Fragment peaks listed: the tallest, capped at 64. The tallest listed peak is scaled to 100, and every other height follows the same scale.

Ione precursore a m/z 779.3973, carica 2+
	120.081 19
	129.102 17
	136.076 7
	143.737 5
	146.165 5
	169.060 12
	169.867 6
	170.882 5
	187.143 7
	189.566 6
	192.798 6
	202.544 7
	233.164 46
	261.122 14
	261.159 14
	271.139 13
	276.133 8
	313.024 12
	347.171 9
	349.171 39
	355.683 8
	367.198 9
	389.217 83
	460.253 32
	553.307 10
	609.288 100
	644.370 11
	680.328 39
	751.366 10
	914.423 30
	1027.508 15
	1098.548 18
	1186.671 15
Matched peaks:
- 349.17: y3
- 609.29: y5
- 680.33: y6
- 751.37: y7
- 914.42: y8
- 1027.51: y9
- 1098.55: y10
- 261.16: b2
- 389.22: b3
- 460.25: b4
- 644.37: b6
- 233.16: a2
- 261.12: internal PY
- 271.14: internal QAA
- 276.13: internal FQ
- 347.17: internal FQA
- 120.08: imm. F
- 136.08: imm. Y
Top hit: IFQAALYAAPYKSD (very strong, 99%)
Modifications: none; Calculated monoisotopic mass: 1556.7875 Da; Mass error: -4.8 ppm; Explained intensity: 79%; Backbone bonds with an ion: 9 of 13; Residues the ladder does not order: I1-F2, P10-Y11, K12-D14

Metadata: Material from Homo sapiens was analysed. Tandem mass spectra were obtained by HCD.